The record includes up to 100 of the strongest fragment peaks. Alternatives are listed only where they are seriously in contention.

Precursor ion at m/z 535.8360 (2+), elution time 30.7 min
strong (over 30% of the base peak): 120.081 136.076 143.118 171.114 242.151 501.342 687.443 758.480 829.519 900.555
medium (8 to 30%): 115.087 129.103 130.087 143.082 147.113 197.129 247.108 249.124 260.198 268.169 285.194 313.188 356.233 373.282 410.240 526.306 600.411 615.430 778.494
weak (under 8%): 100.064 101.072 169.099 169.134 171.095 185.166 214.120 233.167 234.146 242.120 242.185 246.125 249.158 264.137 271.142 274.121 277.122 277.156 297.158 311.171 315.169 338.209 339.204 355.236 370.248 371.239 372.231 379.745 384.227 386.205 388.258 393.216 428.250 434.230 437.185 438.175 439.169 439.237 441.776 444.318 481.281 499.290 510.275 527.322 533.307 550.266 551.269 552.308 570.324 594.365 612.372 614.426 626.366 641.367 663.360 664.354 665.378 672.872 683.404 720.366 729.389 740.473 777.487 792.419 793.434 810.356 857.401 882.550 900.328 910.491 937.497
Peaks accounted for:
147.11	y1
260.20	y2
373.28	y3
444.32	y4
501.34	y5
600.41	y6
687.44	y7
758.48	y8
379.75	y8++
829.52	y9
900.56	y10
171.11	b2
242.15	b3
313.19	b4
384.23	b5
570.32	b7
129.10	y1-H2O
130.09	y1-NH3
242.19	y2-H2O
740.47	y8-H2O
882.55	y10-H2O
441.78	y10-H2O++
143.12	a2
285.19	a4
356.23	a5
527.32	precursor-NH3++
115.09	int. AA-CO
143.08	int. AA
214.12	int. AAA
315.17	int. ASVG
355.24	int. GALL
Candidate: GLAAASVGALLK
Match probability: 0.99
PTMs: none | Error: +7.4 ppm | Explained intensity: 66% | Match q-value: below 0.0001 | Neutral mass: 1069.657 Da | Order not fixed by the main ion series: G1-L2

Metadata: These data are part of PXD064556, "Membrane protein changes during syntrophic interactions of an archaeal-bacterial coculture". Organisms in this study: Nitratidesulfovibrio vulgaris str. Hildenborough and Methanococcus maripaludis S2. Stationary-phase cells pelleted, washed, sonicated in Tris; 100 µg protein reduced, alkylated and trypsin-digested by protein aggregation capture; peptides analysed by EASY nanoLC1000 with Orbitrap Exploris 480 MS/MS, label-free. Sample details: material: whole cells; medium: CCMA medium, anaerobic, 37 °C; time: stationary phase. The peptides come from proteins digested with trypsin. Fragmentation: HCD; instrument: Orbitrap Exploris 480.